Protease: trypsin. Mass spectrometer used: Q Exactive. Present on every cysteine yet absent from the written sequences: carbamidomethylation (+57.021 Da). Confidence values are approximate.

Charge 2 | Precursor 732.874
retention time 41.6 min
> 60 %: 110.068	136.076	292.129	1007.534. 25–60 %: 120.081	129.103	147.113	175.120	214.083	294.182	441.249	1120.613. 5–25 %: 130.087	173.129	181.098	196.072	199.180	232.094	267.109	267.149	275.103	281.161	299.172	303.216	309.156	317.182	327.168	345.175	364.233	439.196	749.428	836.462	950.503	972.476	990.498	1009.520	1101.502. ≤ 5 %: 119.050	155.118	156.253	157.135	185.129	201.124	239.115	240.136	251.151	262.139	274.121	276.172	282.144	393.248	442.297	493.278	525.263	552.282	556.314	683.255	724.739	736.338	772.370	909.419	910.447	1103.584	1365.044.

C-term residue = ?
Lysine, K.

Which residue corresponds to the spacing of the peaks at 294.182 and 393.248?
The difference is 99.066, which corresponds to valine (V), residue mass 99.068.

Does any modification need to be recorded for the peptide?
No.

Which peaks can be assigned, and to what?
147.113	y1
294.182	y2
393.248	y3
556.314	y4
972.476	y8
1101.502	y9
364.233	b3
493.278	b4
909.419	b8
129.103	y1-H2O
130.087	y1-NH3
276.172	y2-H2O
199.180	a2
110.068	Imm-H
120.081	Imm-F
136.076	Imm-Y

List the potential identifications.
#1 ILHEAETDYVFK [very high, 99%]
Further peaks fit a co-eluting peptide: GSSIIGNSGFLEKR [z=2] - y1 175.120, b3 232.094, y2 303.216, b4 345.175, y6 749.428, y7 836.462, y8 950.503, y9 1007.534, y10 1120.613